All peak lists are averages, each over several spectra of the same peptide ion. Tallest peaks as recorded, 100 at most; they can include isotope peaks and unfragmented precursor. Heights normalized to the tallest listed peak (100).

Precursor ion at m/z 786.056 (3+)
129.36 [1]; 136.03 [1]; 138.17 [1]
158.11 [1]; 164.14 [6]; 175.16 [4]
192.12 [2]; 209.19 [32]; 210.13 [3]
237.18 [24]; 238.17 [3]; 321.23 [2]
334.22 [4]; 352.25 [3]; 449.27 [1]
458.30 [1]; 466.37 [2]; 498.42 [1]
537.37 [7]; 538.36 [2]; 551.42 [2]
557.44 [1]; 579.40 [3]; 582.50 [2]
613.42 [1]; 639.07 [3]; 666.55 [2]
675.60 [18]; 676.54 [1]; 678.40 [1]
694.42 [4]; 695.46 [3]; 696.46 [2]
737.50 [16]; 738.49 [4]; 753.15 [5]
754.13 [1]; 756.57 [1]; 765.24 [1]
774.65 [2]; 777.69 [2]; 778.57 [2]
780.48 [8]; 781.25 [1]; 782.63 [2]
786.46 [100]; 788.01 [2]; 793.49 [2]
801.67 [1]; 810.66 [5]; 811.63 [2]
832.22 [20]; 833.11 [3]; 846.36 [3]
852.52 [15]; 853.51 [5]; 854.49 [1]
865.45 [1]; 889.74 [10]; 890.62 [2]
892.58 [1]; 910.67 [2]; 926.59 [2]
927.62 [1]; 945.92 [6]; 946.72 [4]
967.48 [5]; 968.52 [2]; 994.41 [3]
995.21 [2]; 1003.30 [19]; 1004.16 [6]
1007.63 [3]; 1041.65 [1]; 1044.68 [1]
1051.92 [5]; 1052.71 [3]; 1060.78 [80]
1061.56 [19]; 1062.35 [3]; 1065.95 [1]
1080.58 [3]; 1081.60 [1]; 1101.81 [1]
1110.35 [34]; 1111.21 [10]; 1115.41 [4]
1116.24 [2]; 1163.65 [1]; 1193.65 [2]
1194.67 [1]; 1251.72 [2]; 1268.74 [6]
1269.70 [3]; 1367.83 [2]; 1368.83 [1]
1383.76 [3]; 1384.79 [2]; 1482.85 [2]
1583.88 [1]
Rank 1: HVDNLDVVDRLIDDAEAQYR - 99%
Modifications: none | Molecular formula: C100H158N30O36 | Theoretical neutral mass: 2355.1455 Da | Share of listed intensity explained: 57% | Residues the ladder does not order: N4-L5, A15-E16, A17-Y19
Peaks accounted for:
ion	m/z
y1	175.16
y4	537.37
y6	737.50
y7	852.52
y8	967.48
y9	1080.58
y10	1193.65
y11^2+	675.60
y13^2+	782.63
y14^2+	832.22
y15^2+	889.74
y17^2+	1003.30
y18^2+	1060.78
y19^2+	1110.35
b2	237.18
b3	352.25
b5	579.40
b6	694.42
b7	793.49
b8	892.58
b9	1007.63
b10	1163.65
b10^2+	582.50
b11^2+	639.07
b13^2+	753.15
b14^2+	810.66
b16^2+	910.67
y2-NH3	321.23
a2	209.19
a5	551.42
parent-H2O^3+	780.48
y4 13C	538.36
y6 13C	738.49
y7 13C	853.51
y8 13C	968.52
y9 13C	1081.60
y10 13C	1194.67

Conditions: Sample from Zea mays. How were the ions fragmented? By HCD. Fragment masses are of low resolution, good to about 0.5 m/z.